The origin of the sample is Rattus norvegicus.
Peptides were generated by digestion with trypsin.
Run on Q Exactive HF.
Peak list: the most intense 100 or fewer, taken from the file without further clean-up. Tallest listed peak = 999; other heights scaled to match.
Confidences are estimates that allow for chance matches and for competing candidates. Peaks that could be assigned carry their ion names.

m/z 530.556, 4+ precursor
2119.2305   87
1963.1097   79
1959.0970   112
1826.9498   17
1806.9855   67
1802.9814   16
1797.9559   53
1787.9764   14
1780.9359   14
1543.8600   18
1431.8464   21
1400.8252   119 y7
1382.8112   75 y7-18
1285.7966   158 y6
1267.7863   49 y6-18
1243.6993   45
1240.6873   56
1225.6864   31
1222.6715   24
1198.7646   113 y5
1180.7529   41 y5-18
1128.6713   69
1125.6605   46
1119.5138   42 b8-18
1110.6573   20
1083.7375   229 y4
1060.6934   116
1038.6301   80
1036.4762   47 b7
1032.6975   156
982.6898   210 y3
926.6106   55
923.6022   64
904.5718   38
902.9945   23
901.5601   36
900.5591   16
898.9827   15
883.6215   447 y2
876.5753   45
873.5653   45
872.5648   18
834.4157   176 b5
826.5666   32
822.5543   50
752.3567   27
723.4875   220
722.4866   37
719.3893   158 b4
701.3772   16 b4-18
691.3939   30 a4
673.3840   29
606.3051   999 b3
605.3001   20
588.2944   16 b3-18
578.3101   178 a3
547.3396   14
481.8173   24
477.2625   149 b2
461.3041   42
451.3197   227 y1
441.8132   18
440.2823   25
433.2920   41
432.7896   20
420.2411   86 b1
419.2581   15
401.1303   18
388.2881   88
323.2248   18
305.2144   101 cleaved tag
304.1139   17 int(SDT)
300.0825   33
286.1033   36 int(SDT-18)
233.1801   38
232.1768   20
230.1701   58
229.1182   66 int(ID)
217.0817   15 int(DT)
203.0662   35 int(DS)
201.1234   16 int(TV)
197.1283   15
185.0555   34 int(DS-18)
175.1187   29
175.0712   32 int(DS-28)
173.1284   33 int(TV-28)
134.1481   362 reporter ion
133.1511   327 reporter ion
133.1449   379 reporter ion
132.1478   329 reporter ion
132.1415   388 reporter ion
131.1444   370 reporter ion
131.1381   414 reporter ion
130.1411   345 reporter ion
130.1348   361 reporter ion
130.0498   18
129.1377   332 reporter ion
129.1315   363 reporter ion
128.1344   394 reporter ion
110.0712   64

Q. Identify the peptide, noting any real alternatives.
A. [+304.2071]-N[+0.9840]GEIDSDTVK[+304.2071]K[+304.2071] - firm, 98%

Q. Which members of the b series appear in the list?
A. b1, b2, b3, b4, b5 and b7.

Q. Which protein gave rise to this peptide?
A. ATP-dependent 6-phosphofructokinase, platelet type (Pfkp, P47860), residues 151 to 161.